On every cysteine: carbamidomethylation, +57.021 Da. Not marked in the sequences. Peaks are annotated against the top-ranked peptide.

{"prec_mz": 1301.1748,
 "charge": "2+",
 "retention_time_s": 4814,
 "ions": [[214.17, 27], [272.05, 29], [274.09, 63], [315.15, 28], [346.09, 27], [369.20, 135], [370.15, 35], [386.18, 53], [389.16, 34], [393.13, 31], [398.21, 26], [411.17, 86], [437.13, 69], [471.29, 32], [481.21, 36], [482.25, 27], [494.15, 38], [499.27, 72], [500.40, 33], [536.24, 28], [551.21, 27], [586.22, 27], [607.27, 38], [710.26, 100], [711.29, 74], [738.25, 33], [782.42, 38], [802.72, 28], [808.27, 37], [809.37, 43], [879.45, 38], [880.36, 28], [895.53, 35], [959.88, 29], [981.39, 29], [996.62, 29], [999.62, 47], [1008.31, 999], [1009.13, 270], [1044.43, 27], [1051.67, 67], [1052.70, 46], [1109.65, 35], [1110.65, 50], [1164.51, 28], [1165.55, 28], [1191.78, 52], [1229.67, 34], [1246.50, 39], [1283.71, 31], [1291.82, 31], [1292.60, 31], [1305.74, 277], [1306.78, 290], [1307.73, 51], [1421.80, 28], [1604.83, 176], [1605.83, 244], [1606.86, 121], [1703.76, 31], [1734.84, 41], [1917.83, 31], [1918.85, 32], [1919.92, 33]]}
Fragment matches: no assignments
Candidate sequences: no peptide assigned

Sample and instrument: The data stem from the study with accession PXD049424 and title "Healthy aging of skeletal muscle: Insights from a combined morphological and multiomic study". The sample comes from Homo sapiens. Sample details: material: skeletal muscle biopsy; clinical group: healthy (no neuromuscular disorder); extract: whole tissue protein lysate, tryptic digest. The proteins had been digested by trypsin. Fragment spectra were generated by HCD and measured on Orbitrap Fusion Lumos. Expect fragment mass errors of up to 0.5 m/z.